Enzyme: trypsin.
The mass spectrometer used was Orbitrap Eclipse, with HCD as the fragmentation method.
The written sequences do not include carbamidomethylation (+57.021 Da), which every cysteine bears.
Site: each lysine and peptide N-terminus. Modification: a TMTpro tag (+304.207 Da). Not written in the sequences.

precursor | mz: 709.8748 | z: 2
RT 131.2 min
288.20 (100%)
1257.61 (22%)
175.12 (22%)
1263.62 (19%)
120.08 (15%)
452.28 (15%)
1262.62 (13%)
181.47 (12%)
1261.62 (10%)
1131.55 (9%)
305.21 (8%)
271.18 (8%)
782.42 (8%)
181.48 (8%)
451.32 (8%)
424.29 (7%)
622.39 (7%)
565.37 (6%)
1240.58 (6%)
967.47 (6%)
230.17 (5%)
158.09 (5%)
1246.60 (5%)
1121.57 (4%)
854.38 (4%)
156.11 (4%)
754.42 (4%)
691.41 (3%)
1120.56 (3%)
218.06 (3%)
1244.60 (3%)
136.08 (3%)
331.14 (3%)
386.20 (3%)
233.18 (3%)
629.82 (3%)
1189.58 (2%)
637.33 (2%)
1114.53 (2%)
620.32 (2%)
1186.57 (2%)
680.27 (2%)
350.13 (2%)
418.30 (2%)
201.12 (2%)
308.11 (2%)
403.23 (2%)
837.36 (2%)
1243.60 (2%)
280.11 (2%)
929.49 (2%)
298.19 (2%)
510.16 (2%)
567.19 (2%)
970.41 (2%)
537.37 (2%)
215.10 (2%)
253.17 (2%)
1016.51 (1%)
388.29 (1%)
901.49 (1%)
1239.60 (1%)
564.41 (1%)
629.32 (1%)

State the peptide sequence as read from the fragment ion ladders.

The 2+ precursor ion, m/z 709.8748, has neutral mass 1417.735 Da.

y ladder, read from the C-terminal end, beginning with water plus a proton (19.018):
y1 175.12: +156.10 = R
y2 288.20: +113.08 = L/I
y3 403.23: +115.03 = D
y5 637.33: +234.10 = perhaps A + Y, or F + S, or H + P (order unknown)
y7 854.38: +217.05 = perhaps C(+57.02) + G (order unknown)
y8 967.47: +113.09 = L/I
Going from the last y ion to the whole peptide (MH+): 451.27 = F with the terminal +304.21

b ladder, starting at 1.007 for a proton, read from the N-terminus:
b1 452.28: +451.27 = F with the terminal +304.21
b2 565.37: +113.09 = L/I
b3 622.39: +57.02 = G
b4 782.42: +160.03 = C(+57.02)
b5 929.49: +147.07 = F
b6 1016.51: +87.02 = S
b7 1131.55: +115.04 = D
Step from the last b ion to MH+ less water: 269.18 = perhaps L/I + R (order unknown)

Peptide match FLGCFSDLR; calc. mass 1417.735 Da. Caveat: nothing in these steps tells L from I.

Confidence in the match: 0.99
Identified fragments: imm F (120.08) | y1-17 (158.09) | y1 (175.12) | internal GC (218.06) | y2-17 (271.18) | internal CF-28 (280.11) | y2 (288.20) | cleaved tag (305.21) | internal CF (308.11) | internal LGC (331.14) | internal FSD (350.13) | y3-17 (386.20) | y3 (403.23) | a1 (424.29) | b1 (452.28) | internal CFSD (510.16) | a2 (537.37) | b2 (565.37) | b3 (622.39) | y5 (637.33) | a4 (754.42) | b4 (782.42) | y7-17 (837.36) | y7 (854.38) | a5 (901.49) | b5 (929.49) | y8 (967.47) | b6 (1016.51) | b7 (1131.55)